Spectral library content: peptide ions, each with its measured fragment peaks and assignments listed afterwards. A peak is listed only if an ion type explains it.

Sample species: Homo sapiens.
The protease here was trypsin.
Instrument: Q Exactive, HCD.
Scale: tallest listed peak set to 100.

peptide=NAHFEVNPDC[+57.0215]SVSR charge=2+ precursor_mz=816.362
{110.071, 100} = H immonium,{112.087, 10} = R-NH3 immonium,{158.092, 10} = a2,{175.118, 34} = y1,{209.102, 9} = int. AH,
{257.139, 14} = int. HF-CO,{285.133, 20} = int. HF,{305.133, 24} = b3-H2O,{306.122, 8} = b3-NH3,{323.146, 43} = b3,
{470.212, 10} = b4,{599.255, 15} = b5,{608.281, 26} = y5,{698.329, 9} = b6,{723.822, 30} = y12²⁺,
{807.352, 7} = parent-H2O²⁺,{807.852, 16} = parent-NH3²⁺,{812.358, 8} = b7,{820.359, 27} = y7,{934.401, 24} = y8,
{1033.466, 19} = y9,{1162.504, 28} = y10,{1309.579, 34} = y11
Match probability: 0.99

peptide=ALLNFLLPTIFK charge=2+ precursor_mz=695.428
{120.080, 23} = F immonium,{129.102, 13} = y1-H2O,{130.086, 8} = y1-NH3,{147.112, 21} = y1,{157.133, 100} = a2,
{171.112, 8} = int. PT-CO,{181.096, 29} = int. PT-H2O,{185.128, 90} = b2,{199.107, 23} = int. PT,{228.133, 36} = int. LN,
{233.164, 10} = int. FL-CO,{234.123, 18} = int. NF-CO,{261.159, 9} = int. FL,{262.118, 19} = int. NF,{294.180, 59} = y2,
{298.211, 21} = b3,{312.190, 20} = int. LPT,{375.201, 34} = int. LNF,{407.263, 16} = y3,{412.253, 12} = b4,
{488.284, 9} = int. LLNF,{542.295, 12} = b5-NH3,{559.320, 23} = b5,{603.365, 15} = y10²⁺,{605.363, 100} = y5,
{655.379, 10} = b6-NH3,{672.406, 11} = b6,{686.917, 10} = parent-NH3²⁺,{718.447, 59} = y6,{768.463, 8} = b7-NH3,
{785.489, 9} = b7,{831.530, 64} = y7,{978.597, 37} = y8,{1092.640, 43} = y9,{1205.728, 13} = y10
Match probability: 0.99

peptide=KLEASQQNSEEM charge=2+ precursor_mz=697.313
{150.058, 95} = y1,{189.086, 14} = int. SE-CO,{199.071, 14} = int. SE-H2O,{202.082, 10} = int. NS,{216.097, 10} = int. SQ,
{217.081, 19} = int. SE,{241.081, 13} = int. EE-H2O,{242.186, 12} = b2,{259.091, 13} = int. EE,{261.089, 100} = y2-H2O,
{279.100, 39} = y2,{346.121, 15} = int. SEE,{371.228, 26} = b3,{442.265, 23} = b4,{493.744, 13} = b9²⁺,
{529.302, 14} = b5,{549.261, 20} = b10-H2O²⁺,{558.269, 20} = b10²⁺,{613.786, 14} = b11-H2O²⁺,{614.282, 24} = b11-NH3²⁺,
{622.788, 63} = b11²⁺,{657.357, 28} = b6,{688.303, 20} = parent-H2O²⁺,{688.797, 20} = parent-NH3²⁺,{737.278, 10} = y6,
{785.413, 34} = b7,{899.455, 28} = b8,{986.485, 22} = b9,{1098.498, 11} = b10-NH3,{1115.526, 67} = b10,
{1244.566, 27} = b11
Match probability: 0.99

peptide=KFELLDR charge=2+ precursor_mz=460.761
{112.087, 10} = R-NH3 immonium,{120.080, 55} = F immonium,{158.092, 26} = y1-NH3,{175.118, 99} = y1,{273.119, 12} = y2-NH3,
{386.202, 9} = y3-NH3,{403.228, 13} = y3,{452.248, 40} = parent-NH3²⁺,{516.312, 28} = y4,{627.344, 9} = y5-H2O,
{645.353, 62} = y5,{792.422, 100} = y6
Match probability: 0.99